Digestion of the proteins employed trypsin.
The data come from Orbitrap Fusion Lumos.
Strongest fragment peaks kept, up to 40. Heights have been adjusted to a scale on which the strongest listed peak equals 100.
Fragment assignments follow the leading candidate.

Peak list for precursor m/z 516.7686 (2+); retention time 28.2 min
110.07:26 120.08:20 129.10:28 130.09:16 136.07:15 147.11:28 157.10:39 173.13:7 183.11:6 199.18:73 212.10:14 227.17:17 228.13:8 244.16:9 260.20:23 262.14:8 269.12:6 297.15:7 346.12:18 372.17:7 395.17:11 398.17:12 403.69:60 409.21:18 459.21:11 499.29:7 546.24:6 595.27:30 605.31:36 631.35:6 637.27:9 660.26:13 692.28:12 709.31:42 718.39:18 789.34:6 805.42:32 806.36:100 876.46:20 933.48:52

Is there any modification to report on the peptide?
No, nothing to report.

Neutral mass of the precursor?
1031.523 Da, from (m/z − 1.00728) × 2.

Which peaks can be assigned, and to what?
147.11 y1 +K
262.14 y2 +D
409.21 y3 +F
595.27 y5 +GE
709.31 y6 +N
806.36 y7 +P
403.69 y7++
227.17 b2 +LL
129.10 y1-H2O
130.09 y1-NH3
692.28 y6-NH3
789.34 y7-NH3
395.17 y7-NH3++
199.18 a2
212.10 int PN
269.12 int PNG
398.17 int PNGE
660.26 int PNGEFD
120.08 F immonium

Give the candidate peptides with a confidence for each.
1) LLPNGEFDK, 0.99

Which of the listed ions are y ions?
y1, y2, y3, y5, y6 and y7.

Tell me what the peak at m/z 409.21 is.
m/z 409.21 is assigned as y3, that is, the last 3 residues (FDK), charge 1+.

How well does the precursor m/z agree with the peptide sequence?
Taking 516.7717 as the calculated m/z, the error equals -5.9 ppm.